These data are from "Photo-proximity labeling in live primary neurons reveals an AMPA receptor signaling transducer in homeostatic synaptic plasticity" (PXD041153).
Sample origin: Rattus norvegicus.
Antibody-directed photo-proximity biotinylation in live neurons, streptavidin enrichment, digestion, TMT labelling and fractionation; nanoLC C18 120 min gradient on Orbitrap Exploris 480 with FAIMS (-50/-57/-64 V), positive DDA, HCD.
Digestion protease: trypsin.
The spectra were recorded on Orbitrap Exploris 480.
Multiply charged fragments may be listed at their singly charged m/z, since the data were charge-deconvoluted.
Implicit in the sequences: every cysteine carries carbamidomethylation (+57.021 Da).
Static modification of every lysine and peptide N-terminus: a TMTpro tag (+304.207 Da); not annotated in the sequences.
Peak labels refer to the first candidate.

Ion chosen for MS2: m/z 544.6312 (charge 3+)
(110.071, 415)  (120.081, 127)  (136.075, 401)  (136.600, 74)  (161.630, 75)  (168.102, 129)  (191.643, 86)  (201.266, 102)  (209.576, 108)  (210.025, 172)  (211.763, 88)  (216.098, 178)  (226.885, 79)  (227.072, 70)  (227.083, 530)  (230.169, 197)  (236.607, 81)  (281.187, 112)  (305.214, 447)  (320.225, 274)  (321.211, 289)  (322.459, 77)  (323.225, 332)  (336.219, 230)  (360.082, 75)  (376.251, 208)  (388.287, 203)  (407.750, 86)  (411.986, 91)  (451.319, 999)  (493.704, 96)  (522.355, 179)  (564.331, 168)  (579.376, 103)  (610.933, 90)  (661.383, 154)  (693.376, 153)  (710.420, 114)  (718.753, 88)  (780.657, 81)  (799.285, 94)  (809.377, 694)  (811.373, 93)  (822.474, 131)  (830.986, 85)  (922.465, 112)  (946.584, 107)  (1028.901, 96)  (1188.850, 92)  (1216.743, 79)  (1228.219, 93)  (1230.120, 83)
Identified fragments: 451.32 = y1 +K, 579.38 = y2 +Q, 710.42 = y3 +M, 376.25 = b1 +A, 809.38 = b5, 922.47 = b6 +I, 305.21 = cleaved tag
Likeliest peptide: ACGSEIMQK (very likely, 95%)
Modifications: only the fixed ones; Formula: C56[13C]14H120N14[15N]4O21S2; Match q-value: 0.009; Protein: Desmoplakin (Dsp, F1LMV6); Species: Rattus norvegicus; Neutral mass: 1630.872 Da